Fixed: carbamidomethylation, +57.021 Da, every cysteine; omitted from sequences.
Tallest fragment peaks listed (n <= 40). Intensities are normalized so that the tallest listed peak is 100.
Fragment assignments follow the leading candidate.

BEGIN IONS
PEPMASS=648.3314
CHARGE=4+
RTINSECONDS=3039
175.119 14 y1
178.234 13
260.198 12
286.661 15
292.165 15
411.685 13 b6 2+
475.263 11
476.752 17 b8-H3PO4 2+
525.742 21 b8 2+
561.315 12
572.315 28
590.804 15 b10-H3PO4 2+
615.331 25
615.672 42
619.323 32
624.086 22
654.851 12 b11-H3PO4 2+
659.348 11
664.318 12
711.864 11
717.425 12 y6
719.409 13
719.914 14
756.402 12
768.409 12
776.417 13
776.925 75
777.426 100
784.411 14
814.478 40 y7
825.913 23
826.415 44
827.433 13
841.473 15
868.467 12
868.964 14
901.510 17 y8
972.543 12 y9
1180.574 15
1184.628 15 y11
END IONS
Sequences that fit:
1) RRVS[Phospho]QDLDVEKPDASPTSLQLR [0.90]
Formula: C105H181N34O40P | Theoretical neutral mass: 2589.2912 Da | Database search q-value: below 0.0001 | Neutral mass: 2589.296 Da | Stretches of unproven order: R1-D6, L7-D8, V9-K11, P12-D13, T17-L21

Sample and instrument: The sample derives from Mus musculus. Sample conditions: strain: C57; material: sensorimotor cortex homogenate; treatment: alpha-synuclein preformed fibrils; time: 3 months post-injection; extract: phosphopeptide enrichment (PolyMAC). Protein digestion was performed with trypsin. Recorded with HCD fragmentation (instrument: Orbitrap Fusion Lumos).